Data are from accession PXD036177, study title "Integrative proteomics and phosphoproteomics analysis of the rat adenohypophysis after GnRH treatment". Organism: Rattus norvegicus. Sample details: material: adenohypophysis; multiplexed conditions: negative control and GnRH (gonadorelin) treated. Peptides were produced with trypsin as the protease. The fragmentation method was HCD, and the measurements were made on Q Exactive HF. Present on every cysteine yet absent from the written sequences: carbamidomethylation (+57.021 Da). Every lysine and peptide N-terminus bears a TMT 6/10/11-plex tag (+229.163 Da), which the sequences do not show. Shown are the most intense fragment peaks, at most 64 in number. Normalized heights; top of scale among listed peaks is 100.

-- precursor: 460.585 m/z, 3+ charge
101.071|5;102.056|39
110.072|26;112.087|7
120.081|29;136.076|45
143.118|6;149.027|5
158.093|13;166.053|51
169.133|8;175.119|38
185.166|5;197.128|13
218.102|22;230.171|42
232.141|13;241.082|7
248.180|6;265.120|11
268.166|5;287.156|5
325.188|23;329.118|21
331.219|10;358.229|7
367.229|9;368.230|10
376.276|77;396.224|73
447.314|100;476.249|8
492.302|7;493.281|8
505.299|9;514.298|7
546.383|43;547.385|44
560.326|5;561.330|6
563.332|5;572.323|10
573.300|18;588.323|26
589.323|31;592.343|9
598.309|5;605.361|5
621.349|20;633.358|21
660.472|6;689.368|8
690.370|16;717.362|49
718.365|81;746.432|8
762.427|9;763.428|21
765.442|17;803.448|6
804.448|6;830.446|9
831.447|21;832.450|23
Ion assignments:
mz,ion
175.119,y1 +R
476.249,y4 +ATE
573.300,y5 +P
287.156,y5++
492.302,b2 +YV
621.349,b3 +E
158.093,y1-NH3
690.370,p++
102.056,E immonium
112.087,R-NH3 immonium
136.076,Y immonium
230.171,cleaved tag
Interpretation: YVEVSPATER, probability 0.90
Calculated mass: 1378.7295 Da | Matched intensity: 20% | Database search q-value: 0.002 | Organism: Rattus norvegicus | Measured neutral mass: 1378.733 Da | Stretches of unproven order: Y1-V2, V4-S5, A7-E9